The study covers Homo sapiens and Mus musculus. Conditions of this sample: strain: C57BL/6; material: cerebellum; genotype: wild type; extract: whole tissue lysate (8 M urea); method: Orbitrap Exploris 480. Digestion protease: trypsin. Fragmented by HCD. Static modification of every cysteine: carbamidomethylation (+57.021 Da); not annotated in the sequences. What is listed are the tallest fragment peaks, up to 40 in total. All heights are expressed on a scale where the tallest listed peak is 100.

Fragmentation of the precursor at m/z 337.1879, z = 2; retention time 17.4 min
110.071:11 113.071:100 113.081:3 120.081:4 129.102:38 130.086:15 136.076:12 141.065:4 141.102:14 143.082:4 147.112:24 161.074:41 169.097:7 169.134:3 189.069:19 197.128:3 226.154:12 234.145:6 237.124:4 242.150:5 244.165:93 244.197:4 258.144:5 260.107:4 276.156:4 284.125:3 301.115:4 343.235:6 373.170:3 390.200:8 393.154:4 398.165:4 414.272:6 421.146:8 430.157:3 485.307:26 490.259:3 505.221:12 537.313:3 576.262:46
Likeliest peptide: GMAAVPK
Assignment confidence: 99%
Not ruled out: n/a
Modifications: none; Elemental formula: C29H52N8O8S; Calculated mass: 672.3629 Da; Mass error: -2.4 ppm; Share of listed intensity explained: 51%; Bonds covered: 5 of 6; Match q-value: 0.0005; Order taken from the database: G1-M2
Assigned peaks:
129.102  y1-18
130.086  y1-17
143.082  internal-AA
147.112  y1
161.074  a2
169.134  internal-VP-28
189.069  b2
197.128  internal-VP
226.154  y2-18
242.150  internal-AAV
244.165  y2
260.107  b3
343.235  y3
414.272  y4
485.307  y5